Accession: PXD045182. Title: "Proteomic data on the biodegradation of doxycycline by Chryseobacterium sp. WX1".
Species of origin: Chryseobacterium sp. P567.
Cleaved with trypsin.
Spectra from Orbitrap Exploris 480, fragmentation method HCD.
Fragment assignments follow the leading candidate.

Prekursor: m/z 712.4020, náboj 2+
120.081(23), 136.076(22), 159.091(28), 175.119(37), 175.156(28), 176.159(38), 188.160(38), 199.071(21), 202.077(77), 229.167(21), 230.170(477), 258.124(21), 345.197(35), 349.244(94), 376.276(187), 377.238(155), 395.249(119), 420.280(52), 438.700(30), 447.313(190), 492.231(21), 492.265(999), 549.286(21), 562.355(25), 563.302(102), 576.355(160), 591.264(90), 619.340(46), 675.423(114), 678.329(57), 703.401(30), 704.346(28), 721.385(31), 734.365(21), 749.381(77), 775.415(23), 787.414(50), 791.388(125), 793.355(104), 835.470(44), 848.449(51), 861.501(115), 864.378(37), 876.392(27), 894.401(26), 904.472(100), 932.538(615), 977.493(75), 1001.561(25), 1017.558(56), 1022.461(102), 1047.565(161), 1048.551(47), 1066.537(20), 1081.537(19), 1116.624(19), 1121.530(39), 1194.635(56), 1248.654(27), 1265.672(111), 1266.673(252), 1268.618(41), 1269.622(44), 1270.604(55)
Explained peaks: y1+ (376.276); y2+ (447.313); y3+ (576.355); y4+ (675.423); y5+ (861.501); y6+ (932.538); y7+ (1047.565); b1+ (377.238); b2+ (492.265); b3+ (563.302); b4+ (749.381); b5+ (848.449); b6+ (977.493); a1+ (349.244); a4+ (721.385); precursor-H2O++ (703.401); int AW (258.124); F immonium (120.081); W immonium (159.091); whole tag (230.170)
Top candidate: [+229.1629]-FN[+0.9840]AWVEAK[+229.1629]
Confidence in the match: 0.99
Modified residues: a TMT 6/10/11-plex tag on the N-terminus, deamidation on N2 and a TMT 6/10/11-plex tag on K8
Elemental formula: C62[13C]8H104N12[15N]2O17
Calculated mass: 1422.7913 Da
Measured neutral mass: 1422.789 Da
Order not fixed by the main ion series: none